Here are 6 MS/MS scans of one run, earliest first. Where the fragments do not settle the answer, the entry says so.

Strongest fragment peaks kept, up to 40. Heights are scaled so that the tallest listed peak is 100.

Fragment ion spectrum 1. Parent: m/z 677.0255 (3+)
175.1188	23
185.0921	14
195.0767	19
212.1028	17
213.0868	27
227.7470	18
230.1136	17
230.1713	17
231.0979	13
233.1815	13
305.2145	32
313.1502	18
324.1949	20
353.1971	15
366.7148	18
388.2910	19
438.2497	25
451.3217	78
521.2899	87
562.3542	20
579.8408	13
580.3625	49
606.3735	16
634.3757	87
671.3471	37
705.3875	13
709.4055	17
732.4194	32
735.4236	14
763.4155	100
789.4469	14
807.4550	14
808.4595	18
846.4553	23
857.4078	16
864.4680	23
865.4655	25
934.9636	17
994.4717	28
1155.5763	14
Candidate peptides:
* [TMTpro]-RADLNQGIGEPQSPSR - 0.45
Measured neutral mass: 2028.055 Da
Annotation: 521.29 [b7-18^2]; 671.35 [y6]; 305.21 [cleaved tag]; 175.12 [y1]; 324.19 [b3^2]; 857.41 [y8]; 1155.58 [y11]

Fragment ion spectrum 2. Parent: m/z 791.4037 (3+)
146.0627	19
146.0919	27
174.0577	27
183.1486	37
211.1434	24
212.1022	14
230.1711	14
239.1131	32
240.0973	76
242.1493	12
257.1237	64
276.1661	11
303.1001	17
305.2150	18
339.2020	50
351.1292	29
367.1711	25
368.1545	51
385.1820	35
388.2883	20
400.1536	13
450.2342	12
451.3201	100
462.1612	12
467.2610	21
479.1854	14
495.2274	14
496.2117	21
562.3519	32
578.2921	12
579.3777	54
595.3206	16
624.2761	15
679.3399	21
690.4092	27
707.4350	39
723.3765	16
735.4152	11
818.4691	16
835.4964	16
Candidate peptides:
* [Acetyl]-MEPLQQQQQQQQQQQK[TMTpro] - 0.90
Backbone bonds with an ion: 7 of 15; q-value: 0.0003; Organism: Homo sapiens; Measured neutral mass: 2371.189 Da
Annotation: 451.32 [y1]; 579.38 [y2]; 339.20 [internal PLQ]; 707.44 [y3]; 385.18 [internal QQQ]; 562.35 [y2-17]; 174.06 [b1]; 690.41 [y3-17]; 467.26 [internal PLQQ]; 146.06 [a1]; 305.22 [cleaved tag]; 303.10 [b2]; 835.50 [y4]; 818.47 [y4-17]; 595.32 [internal PLQQQ]; 723.38 [internal PLQQQQ]; 495.23 [b4-18]; 400.15 [b3]

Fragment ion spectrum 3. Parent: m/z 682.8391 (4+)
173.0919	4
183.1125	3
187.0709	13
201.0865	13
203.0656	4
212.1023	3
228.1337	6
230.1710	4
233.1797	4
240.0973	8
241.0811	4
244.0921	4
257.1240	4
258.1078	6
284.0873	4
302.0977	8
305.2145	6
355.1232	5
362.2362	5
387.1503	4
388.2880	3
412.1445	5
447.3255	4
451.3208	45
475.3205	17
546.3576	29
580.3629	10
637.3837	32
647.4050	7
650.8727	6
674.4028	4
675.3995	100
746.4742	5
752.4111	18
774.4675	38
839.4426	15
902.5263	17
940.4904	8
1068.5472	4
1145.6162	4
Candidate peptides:
* [TMTpro]-GLAEVQQDGEAEEGATSDGEK[TMTpro] - 0.99
Backbone bonds with an ion: 14 of 20; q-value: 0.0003; Organism: Homo sapiens; Measured neutral mass: 2727.327 Da
Annotation: 675.40 [b4]; 451.32 [y1]; 774.47 [b5]; 637.38 [y3]; 546.36 [b3]; 752.41 [y4]; 475.32 [b2]; 902.53 [b6]; 839.44 [y5]; 201.09 [internal AE]; 187.07 [internal GE]; 580.36 [y2]; 940.49 [y6]; 240.10 [internal GEA-18]; 302.10 [internal DGE]; 647.41 [a4]; 258.11 [internal GEA]; 228.13 [internal VQ]; 305.21 [cleaved tag]; 362.24 [b1]; 746.47 [a5]; 1145.62 [b8]; 244.09 [internal QD]; 447.33 [a2]; 1068.55 [y8]; 257.12 [internal QQ]; 387.15 [internal GEAE]; 284.09 [internal DGE-18]; 203.07 [internal SD]; 173.09 [internal AT]

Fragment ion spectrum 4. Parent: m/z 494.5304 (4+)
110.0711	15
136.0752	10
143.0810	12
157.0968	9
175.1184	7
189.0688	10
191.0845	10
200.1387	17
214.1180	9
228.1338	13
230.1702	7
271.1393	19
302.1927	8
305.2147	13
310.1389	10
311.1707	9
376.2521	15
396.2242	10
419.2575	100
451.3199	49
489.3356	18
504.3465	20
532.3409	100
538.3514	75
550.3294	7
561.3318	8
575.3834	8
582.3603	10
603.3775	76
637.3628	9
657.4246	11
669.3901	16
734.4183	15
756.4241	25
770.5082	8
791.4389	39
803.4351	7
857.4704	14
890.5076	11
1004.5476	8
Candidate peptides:
* [TMTpro]-NLAMGVNLTSMSK[TMTpro] picked at isotope +1 - 0.90
Backbone bonds with an ion: 12 of 12; Measured neutral mass: 1974.092 Da (M+1 peak)
Annotation: 419.26 [b1]; 532.34 [b2]; 603.38 [b3]; 538.35 [y2]; 451.32 [y1]; 791.44 [b5]; 756.42 [y4]; 504.35 [a2]; 271.14 [internal GVN]; 200.14 [internal NL-28]; 669.39 [y3]; 734.42 [b4]; 857.47 [y5]; 228.13 [internal NL]; 305.21 [cleaved tag]; 890.51 [b6]; 189.07 [internal MG]; 157.10 [internal GV]; 214.12 [internal VN]; 575.38 [a3]; 1004.55 [b7]

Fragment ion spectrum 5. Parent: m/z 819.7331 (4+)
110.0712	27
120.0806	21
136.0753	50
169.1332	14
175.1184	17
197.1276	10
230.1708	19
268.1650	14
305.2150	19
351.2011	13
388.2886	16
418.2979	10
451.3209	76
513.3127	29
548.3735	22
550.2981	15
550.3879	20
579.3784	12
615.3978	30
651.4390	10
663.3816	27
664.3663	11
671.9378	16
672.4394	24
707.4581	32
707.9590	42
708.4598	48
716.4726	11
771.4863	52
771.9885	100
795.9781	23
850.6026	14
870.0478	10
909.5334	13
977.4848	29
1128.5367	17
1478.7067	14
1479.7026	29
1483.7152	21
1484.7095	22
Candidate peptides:
* [TMTpro]-LK[TMTpro]PPANIAQPVATAATDVSNGTVK[TMTpro] - 0.90
Backbone bonds with an ion: 11 of 23; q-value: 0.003; Organism: Homo sapiens; Measured neutral mass: 3274.903 Da
Annotation: 451.32 [y1]; 771.49 [b9^2]; 708.46 [y4]; 707.96 [b8^2 13C]; 707.46 [b8^2]; 615.40 [b6^2]; 672.44 [b7^2 13C]; 550.39 [y2]; 305.22 [cleaved tag]; 671.94 [b7^2]; 850.60 [b2]; 268.17 [internal PVA]; 909.53 [y6]; 418.30 [b1]; 651.44 [y3]

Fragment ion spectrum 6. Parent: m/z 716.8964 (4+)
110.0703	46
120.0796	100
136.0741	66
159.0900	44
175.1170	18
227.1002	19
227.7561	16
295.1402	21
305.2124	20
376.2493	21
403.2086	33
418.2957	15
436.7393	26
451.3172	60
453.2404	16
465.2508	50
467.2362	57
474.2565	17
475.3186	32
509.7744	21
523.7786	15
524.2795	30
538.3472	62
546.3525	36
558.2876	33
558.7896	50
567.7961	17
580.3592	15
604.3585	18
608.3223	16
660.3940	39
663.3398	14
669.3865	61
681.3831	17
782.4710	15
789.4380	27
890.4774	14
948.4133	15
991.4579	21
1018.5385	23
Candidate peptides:
* [TMTpro]-AVANETGAFFFLINGPEIMSK[TMTpro] - 0.99
Backbone bonds with an ion: 11 of 20; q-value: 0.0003; Organism: Homo sapiens; Measured neutral mass: 2863.556 Da
Annotation: 120.08 [immonium F]; 538.35 [y2]; 669.39 [y3]; 451.32 [y1]; 660.39 [b4]; 546.35 [b3]; 475.32 [b2]; 789.44 [b5]; 1018.54 [b8]; 376.25 [b1]; 305.21 [cleaved tag]; 782.47 [y4]; 890.48 [b6]

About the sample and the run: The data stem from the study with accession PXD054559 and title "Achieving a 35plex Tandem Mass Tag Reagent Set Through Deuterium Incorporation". The analysed material came from Homo sapiens. Sample details: material: cells. The peptides come from proteins digested with trypsin. Fragmentation technique: HCD.